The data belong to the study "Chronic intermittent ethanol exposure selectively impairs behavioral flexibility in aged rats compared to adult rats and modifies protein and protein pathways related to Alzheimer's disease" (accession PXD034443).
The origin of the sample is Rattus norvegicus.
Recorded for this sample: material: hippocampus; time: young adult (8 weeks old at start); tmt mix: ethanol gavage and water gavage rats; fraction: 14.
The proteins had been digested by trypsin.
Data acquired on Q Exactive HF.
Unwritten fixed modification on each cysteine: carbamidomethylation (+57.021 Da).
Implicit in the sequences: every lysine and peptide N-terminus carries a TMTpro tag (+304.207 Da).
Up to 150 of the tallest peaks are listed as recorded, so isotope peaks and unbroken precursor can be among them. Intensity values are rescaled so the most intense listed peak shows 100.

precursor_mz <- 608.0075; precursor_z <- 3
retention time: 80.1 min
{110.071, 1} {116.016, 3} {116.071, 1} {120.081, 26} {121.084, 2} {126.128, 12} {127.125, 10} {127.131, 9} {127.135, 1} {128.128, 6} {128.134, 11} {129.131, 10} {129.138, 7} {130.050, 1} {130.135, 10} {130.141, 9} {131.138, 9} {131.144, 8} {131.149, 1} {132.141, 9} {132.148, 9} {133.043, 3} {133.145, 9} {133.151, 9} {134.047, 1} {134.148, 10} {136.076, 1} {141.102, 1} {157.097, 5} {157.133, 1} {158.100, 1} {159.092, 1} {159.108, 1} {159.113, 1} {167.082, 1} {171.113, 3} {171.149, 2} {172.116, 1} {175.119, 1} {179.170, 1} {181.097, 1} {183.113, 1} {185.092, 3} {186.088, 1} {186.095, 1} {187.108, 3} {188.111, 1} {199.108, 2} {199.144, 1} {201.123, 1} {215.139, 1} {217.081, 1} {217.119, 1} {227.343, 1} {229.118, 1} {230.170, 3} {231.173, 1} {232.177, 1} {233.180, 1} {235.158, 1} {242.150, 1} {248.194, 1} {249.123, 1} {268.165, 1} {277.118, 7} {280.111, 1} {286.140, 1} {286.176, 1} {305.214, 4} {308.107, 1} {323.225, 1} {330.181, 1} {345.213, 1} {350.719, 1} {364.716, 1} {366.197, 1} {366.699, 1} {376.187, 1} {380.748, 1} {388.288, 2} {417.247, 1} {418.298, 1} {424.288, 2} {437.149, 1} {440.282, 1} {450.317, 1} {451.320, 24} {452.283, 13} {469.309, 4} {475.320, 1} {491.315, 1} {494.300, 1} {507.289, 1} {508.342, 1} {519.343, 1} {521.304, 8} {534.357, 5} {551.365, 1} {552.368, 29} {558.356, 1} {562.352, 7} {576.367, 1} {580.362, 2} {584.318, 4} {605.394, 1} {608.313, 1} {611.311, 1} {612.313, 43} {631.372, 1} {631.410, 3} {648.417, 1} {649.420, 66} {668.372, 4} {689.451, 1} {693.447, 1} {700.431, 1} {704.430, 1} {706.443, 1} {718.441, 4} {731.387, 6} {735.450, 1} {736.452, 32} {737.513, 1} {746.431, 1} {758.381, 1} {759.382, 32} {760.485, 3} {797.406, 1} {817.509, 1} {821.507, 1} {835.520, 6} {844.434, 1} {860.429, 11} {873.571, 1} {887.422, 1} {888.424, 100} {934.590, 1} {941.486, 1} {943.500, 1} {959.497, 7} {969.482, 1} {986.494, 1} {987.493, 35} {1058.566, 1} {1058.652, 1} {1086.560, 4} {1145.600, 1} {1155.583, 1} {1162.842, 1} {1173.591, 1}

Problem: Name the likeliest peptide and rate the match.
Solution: FCFEVVSPTK, secure, 99%

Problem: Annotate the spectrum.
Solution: y1 = 451.320, y2 = 552.368, y3 = 649.420, y4 = 736.452, y5 = 835.520, y6 = 934.590, b1 = 452.283, b2 = 612.313, b3 = 759.382, b4 = 888.424, b5 = 987.493, b6 = 1086.560, b7 = 1173.591, y2-18 = 534.357, y3-18 = 631.410, y4-18 = 718.441, y5-18 = 817.509, b5-18 = 969.482, b7-18 = 1155.583, a1 = 424.288, a2 = 584.318, a3 = 731.387, a4 = 860.429, a5 = 959.497, a6 = 1058.566, a7 = 1145.600, int SP-28 = 157.097, int VS-28 = 159.113, int SP-18 = 167.082, int PT-28 = 171.113, int VV-28 = 171.149, int PT-18 = 181.097, int SP = 185.092, int VS = 187.108, int PT = 199.108, int VV = 199.144, int EV-28 = 201.123, int EV = 229.118, int FE-28 = 249.123, int VVS-18 = 268.165, int FE = 277.118, int CF-28 = 280.111, int SPT = 286.140, int VVS = 286.176, int CF = 308.107, int FEV = 376.187, int CFE = 437.149, Imm-F = 120.081, Imm-C(cam) = 133.043, tag ion = 305.214, reporter ion = 126.128, reporter ion = 127.125, reporter ion = 127.131, reporter ion = 127.135, reporter ion = 128.128, reporter ion = 128.134, reporter ion = 129.131, reporter ion = 129.138, reporter ion = 130.135, reporter ion = 130.141, reporter ion = 131.138, reporter ion = 131.144, reporter ion = 131.149, reporter ion = 132.141, reporter ion = 132.148, reporter ion = 133.145, reporter ion = 133.151, reporter ion = 134.148, Imm-F isotope = 121.084, Imm-C(cam) isotope = 134.047, int SP-28 isotope = 158.100, int PT-28 isotope = 172.116, int SP isotope = 186.095, int VS isotope = 188.111

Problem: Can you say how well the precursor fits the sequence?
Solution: The error is +0.8 ppm, given a calculated m/z of 608.0070.

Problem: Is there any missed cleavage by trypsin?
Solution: No, none.

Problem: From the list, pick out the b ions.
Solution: b1, b2, b3, b4, b5, b6 and b7.